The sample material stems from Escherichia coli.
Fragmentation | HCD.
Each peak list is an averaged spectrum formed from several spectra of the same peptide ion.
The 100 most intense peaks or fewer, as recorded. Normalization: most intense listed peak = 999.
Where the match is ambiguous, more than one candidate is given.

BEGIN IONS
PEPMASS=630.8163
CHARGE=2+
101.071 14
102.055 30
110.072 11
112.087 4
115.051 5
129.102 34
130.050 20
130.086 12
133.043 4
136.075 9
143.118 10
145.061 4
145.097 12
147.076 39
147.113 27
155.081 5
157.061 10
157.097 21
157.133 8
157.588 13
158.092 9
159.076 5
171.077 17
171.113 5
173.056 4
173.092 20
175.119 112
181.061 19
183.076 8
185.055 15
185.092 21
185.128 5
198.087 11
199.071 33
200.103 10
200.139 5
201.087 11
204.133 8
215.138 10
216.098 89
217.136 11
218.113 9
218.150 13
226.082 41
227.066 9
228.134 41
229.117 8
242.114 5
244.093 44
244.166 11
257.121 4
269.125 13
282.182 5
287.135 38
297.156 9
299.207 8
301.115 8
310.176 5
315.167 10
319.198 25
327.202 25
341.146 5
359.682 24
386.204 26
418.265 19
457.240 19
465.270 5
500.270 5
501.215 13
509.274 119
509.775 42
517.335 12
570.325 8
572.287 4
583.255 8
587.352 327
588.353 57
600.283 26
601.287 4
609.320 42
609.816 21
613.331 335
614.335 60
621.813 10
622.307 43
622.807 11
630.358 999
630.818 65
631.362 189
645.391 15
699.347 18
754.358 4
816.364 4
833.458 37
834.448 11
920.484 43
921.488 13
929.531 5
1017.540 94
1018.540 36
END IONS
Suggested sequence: NEPSGMQVVTAK
Probability: 99%
Molecular formula: C52H89N15O19S | Calculated monoisotopic mass: 1259.6180 Da | Protein match: Lon protease (lon, P0A9M0) | Position in protein: 773-784 | Organism: Escherichia coli | Residues whose order the peaks leave open: N1-E2, G5-M6
Peak labels: immonium Q 101.071, immonium E 102.055, y1-H2O 129.102, y1-NH3 130.086, y1 147.113, y2-H2O 200.139, a2 216.098, y2 218.150, b2-H2O 226.082, b2-NH3 227.066, internal PSG 242.114, b2 244.093, y3 319.198, internal QVV 327.202, b3 341.146, y4 418.265, y10-H2O 2+ 500.270, internal PSGMQ 501.215, y10 2+ 509.274, y10 2+ M+1 509.775, y5 517.335, internal PSGMQV 600.283, internal PSGMQV M+1 601.287, prec-H2O 2+ 621.813, prec-NH3 2+ 622.307, prec-NH3 2+ M+1 622.807, prec 2+ 630.818, y6 645.391, y8 833.458, y8 M+1 834.448, y9 920.484, y9 M+1 921.488, y10 1017.540, y10 M+1 1018.540